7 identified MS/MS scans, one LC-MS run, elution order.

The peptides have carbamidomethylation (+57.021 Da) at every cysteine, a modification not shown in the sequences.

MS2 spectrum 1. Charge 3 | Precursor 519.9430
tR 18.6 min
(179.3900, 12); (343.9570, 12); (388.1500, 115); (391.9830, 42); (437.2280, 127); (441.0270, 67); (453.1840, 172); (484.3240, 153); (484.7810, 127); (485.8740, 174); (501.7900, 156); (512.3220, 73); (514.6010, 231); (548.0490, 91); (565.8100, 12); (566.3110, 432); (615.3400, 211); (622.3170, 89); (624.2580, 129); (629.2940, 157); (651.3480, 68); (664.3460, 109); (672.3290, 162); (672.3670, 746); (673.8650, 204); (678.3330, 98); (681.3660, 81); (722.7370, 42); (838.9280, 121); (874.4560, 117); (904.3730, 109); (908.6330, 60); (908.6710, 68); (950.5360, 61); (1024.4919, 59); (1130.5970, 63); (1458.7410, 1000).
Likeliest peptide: VDNVYGDRHLITR [good, 90%]
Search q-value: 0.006
Measured neutral mass: 1556.807 Da
Interpreted peaks:
mz,ion
484.3240,y4-H2O
565.8100,y9 2+
615.3400,y10 2+
672.3670,y11 2+
1130.5970,y9
1458.7410,y12

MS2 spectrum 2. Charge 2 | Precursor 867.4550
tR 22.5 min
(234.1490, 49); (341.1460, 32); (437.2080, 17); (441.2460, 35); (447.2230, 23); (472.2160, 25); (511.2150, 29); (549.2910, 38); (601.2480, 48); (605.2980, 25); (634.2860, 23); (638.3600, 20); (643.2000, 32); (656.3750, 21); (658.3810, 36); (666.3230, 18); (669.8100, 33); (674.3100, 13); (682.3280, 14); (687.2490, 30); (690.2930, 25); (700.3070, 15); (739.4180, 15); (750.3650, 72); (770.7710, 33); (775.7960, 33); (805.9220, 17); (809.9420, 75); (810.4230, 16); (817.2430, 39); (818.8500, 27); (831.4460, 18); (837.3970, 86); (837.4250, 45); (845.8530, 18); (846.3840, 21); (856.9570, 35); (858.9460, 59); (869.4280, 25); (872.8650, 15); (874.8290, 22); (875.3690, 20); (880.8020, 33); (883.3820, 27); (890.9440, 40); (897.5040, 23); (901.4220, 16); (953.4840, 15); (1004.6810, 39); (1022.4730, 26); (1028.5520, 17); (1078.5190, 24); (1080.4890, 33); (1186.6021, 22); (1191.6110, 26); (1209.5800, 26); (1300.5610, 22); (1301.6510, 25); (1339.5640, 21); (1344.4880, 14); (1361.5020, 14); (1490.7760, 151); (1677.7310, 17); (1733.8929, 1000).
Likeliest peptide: DKPTTLQLSGGSIDSSK [firm, 99%]
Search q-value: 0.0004
Measured neutral mass: 1732.895 Da
Interpreted peaks:
mz,ion
234.1490,y2
549.2910,y5
638.3600,b6-H2O
750.3650,y8
809.9420,y16 2+
837.3970,y9
858.9460,prec-NH3 2+
897.5040,b8
1191.6110,y12
1490.7760,y15
1733.8929,prec

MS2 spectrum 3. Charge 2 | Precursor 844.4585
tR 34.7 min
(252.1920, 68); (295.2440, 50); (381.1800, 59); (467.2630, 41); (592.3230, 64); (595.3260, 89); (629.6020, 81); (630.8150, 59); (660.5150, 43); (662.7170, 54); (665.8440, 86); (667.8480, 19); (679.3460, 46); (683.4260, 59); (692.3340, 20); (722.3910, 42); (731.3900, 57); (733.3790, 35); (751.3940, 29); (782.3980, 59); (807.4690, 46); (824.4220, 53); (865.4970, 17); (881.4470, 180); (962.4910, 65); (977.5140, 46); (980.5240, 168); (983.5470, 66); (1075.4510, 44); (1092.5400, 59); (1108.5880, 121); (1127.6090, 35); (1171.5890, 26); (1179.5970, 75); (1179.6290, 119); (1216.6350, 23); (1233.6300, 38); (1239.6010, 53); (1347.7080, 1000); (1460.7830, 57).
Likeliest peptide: VQLPAAQVGNLTYSAR [good, 90%]
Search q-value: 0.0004
Measured neutral mass: 1686.902 Da
Interpreted peaks:
mz,ion
467.2630,internal PAAQV
665.8440,y13-NH3 2+
722.3910,y14-NH3 2+
807.4690,b8
824.4220,y7
881.4470,y8
962.4910,y9-H2O
980.5240,y9
1108.5880,y10
1179.5970,y11
1233.6300,y12-NH3
1347.7080,y13
1460.7830,y14

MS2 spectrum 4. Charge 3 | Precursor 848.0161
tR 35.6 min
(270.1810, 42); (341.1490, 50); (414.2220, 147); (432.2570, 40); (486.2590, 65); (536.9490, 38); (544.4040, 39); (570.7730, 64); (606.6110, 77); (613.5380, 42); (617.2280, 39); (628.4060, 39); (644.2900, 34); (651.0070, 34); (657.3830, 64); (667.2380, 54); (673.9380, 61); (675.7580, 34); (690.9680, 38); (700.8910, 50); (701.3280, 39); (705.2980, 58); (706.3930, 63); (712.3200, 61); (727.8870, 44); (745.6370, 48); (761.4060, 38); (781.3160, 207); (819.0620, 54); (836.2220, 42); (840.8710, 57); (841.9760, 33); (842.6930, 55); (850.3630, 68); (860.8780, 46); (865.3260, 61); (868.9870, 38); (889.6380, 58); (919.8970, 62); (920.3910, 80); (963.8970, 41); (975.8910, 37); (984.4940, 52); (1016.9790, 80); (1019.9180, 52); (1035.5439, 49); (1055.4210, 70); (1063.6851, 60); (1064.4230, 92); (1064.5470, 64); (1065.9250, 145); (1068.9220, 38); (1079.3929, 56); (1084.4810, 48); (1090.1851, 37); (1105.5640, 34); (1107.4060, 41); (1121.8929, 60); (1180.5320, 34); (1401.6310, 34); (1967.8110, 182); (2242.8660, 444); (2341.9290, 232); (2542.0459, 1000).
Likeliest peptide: SLVDCECDYINCDHPDFIGGR [good, 90%]
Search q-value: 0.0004
Measured neutral mass: 2541.026 Da
Interpreted peaks:
mz,ion
644.2900,y11 2+
761.4060,y7
781.3160,y19 3+
919.8970,y15 2+
920.3910,y15 2+ M+1
975.8910,y16-NH3 2+
1055.4210,y17-H2O 2+
1064.4230,y17 2+
1967.8110,y16
2242.8660,y18
2341.9290,y19
2542.0459,prec

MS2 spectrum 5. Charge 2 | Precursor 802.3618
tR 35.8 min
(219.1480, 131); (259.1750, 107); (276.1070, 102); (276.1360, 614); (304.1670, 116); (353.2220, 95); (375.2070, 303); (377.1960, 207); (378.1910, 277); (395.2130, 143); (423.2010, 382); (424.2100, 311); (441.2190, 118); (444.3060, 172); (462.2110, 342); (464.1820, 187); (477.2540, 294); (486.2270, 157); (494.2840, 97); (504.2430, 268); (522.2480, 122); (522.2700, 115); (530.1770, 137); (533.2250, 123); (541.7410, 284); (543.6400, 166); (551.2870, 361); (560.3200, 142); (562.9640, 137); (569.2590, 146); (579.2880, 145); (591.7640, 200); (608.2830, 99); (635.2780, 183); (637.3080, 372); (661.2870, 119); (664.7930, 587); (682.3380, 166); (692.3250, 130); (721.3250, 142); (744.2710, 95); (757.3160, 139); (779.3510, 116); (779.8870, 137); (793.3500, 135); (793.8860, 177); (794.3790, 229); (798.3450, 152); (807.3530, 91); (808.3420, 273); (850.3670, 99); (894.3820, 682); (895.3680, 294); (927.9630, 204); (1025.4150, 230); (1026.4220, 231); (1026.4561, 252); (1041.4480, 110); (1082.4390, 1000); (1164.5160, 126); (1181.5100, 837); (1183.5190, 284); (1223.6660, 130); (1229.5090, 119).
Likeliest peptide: GFAFVGMSSTDEAER [firm, 99%]
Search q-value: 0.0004
Measured neutral mass: 1602.709 Da
Interpreted peaks:
mz,ion
276.1360,b3
304.1670,y2
423.2010,b4
486.2270,y4-H2O
504.2430,y4
522.2700,b5
579.2880,b6
664.7930,y12 2+
692.3250,b7-H2O
779.3510,b8-H2O
793.3500,prec-H2O 2+
807.3530,y7
894.3820,y8
1025.4150,y9
1026.4220,y9 M+1
1082.4390,y10
1181.5100,y11
1229.5090,b12

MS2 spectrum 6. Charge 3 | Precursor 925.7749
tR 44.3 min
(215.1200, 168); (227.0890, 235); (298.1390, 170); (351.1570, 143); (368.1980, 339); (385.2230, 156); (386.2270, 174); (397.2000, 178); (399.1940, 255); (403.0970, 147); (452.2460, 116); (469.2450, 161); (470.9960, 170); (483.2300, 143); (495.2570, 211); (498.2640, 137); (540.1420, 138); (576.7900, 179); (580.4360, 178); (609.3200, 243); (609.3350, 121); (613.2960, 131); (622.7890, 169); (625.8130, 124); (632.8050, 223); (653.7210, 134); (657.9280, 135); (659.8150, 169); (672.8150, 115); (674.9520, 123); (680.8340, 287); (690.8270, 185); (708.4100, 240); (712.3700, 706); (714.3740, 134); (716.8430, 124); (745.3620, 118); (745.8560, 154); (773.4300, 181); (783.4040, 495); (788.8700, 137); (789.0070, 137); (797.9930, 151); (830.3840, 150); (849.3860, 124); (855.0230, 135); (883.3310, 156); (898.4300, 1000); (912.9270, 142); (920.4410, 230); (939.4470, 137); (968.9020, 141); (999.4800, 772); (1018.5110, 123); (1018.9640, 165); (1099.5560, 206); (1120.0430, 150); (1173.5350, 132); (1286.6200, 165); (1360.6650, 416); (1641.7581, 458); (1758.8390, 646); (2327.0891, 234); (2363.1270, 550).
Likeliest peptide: GLNGAPVVECTYVESTVTDAPYFASK [good, 90%]
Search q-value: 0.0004
Measured neutral mass: 2774.303 Da
Interpreted peaks:
mz,ion
452.2460,y4
609.3350,b7
708.4100,b8
712.3700,y6
783.4040,y7
830.3840,y15-H2O 2+
898.4300,y8
999.4800,y9
1173.5350,y21-NH3 2+
1286.6200,y12
1360.6650,b13
1758.8390,b17-H2O
2363.1270,y21

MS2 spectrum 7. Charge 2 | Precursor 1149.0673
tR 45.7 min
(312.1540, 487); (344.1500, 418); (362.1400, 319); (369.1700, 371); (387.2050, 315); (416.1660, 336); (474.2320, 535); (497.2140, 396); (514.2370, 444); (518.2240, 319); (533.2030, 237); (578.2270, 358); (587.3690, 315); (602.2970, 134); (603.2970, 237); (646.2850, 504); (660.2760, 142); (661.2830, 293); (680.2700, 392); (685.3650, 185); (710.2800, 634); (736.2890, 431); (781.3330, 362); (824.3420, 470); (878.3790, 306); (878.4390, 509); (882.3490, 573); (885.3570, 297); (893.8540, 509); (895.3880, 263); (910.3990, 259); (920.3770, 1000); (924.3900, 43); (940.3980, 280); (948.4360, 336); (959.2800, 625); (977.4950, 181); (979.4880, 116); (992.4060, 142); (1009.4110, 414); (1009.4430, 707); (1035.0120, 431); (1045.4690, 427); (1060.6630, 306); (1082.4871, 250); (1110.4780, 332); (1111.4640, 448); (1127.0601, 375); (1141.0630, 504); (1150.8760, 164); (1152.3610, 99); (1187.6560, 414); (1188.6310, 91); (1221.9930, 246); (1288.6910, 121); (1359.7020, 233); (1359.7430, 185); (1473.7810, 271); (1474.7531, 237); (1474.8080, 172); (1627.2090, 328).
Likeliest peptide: EVTMAEYNATPLVYLQSPDR [firm, 99%]
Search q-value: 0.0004
Measured neutral mass: 2296.120 Da
Interpreted peaks:
mz,ion
312.1540,b3-H2O
387.2050,y3
474.2320,y4
514.2370,b5-H2O
602.2970,y5
661.2830,b6
824.3420,b7
878.4390,y7
920.3770,b8-H2O
977.4950,y8
992.4060,b9-NH3
1009.4430,b9
1035.0120,y18 2+
1082.4871,a10
1110.4780,b10
1187.6560,y10
1288.6910,y11
1359.7430,y12
1473.7810,y13

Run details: The sample was sourced from Chlamydomonas reinhardtii. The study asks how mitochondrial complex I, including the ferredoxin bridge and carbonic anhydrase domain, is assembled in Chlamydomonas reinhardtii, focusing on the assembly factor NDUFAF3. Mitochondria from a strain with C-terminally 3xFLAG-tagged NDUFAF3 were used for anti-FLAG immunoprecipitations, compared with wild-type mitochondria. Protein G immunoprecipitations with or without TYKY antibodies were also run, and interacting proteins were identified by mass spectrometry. Recorded for this sample: material: purified mitochondria; extract: immunoprecipitation eluate. Digested with trypsin. Tandem mass spectra were obtained on Q Exactive.